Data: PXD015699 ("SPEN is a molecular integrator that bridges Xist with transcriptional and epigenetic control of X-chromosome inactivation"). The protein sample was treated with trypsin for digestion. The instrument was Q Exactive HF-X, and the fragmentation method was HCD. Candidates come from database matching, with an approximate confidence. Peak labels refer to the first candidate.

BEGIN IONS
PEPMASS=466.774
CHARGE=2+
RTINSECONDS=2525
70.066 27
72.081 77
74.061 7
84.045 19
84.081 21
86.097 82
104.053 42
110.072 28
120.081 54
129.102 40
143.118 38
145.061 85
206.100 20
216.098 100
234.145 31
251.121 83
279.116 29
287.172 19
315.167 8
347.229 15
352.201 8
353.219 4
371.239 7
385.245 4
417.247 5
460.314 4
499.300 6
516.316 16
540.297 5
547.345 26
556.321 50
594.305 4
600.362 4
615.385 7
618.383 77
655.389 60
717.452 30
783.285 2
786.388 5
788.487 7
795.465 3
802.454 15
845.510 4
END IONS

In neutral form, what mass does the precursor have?
The neutral mass is 931.533 Da, from (m/z − 1.00728) × 2.

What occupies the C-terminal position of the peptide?
K = lysine.

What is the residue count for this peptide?
The peptide has 10 residues.

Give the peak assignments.
y2 at 234.145, y3 at 347.229, y4 at 460.314, y5 at 547.345, y6 at 618.383, y7 at 717.452, y8 at 788.487, y9 at 845.510, b2 at 145.061, b3 at 216.098, b4 at 315.167, y1-H2O at 129.102, a4 at 287.172, ASLL internal at 385.245, Imm-V at 72.081, Imm-K-NH3 at 84.081, Imm-L/I at 86.097

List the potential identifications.
SGAVASLLSK
Posterior probability: 99%
Probable second peptide in the scan: MFVGQVPR (2+, m/z 467.25): b2 at 279.116, y3 at 371.239, y4 at 499.300, y5 at 556.321, y6 at 655.389, y7 at 802.454